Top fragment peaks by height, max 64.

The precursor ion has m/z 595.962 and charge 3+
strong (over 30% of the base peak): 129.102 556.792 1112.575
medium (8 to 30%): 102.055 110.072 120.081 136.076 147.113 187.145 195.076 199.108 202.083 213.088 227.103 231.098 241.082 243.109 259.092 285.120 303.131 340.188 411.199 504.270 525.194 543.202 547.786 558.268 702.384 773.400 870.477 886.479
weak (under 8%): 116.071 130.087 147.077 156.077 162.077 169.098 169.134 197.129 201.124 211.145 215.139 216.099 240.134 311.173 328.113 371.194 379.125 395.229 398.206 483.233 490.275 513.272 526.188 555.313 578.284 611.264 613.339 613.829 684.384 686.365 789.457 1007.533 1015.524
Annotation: 243.109 y2, 411.199 y4, 558.268 y5, 686.365 y6, 773.400 y7, 886.479 y8, 1015.524 y9, 1112.575 y10, 556.792 y10++, 613.339 y11++, 259.092 b2, 547.786 y10-H2O++, 241.082 b2-H2O, 328.113 b3-H2O, 543.202 b5-H2O, 102.055 a1, 231.098 a2, 169.098 int. PA, 187.145 int. TI-CO, 197.129 int. TI-H2O, 199.108 int. PE-CO, 201.124 int. LS, 202.083 int. SN, 211.145 int. IP, 215.139 int. TI, 216.099 int. NT, 227.103 int. PE, 285.120 int. SNT-H2O, 303.131 int. SNT, 340.188 int. IPE, 555.313 int. PELSK, 702.384 int. PELSKF, 110.072 H immonium, 120.081 F immonium
Hits:
1. EESNTIPELSKFPAHS: 99%
Modifications: none
Monoisotopic mass: 1784.8581 Da
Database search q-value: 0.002
Protein match: Uncharacterized protein LOC103518882 (LOC103518882, A0A1S4EN62)
Protein's organism: Diaphorina citri
Measured neutral mass: 1784.864 Da
Residues whose order the peaks leave open: S3-T5, P13-A14, H15-S16

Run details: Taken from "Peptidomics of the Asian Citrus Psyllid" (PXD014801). organism=Diaphorina citri. Peptides extracted with phenol, chloroform/methanol or TCA/acetone methods, separated by centrifugal ultrafiltration, desalted, and analysed by high-resolution LC-MS/MS on an Orbitrap Fusion Lumos. Peptides analyzed as is, no protease digest. Measured on Orbitrap Fusion Lumos.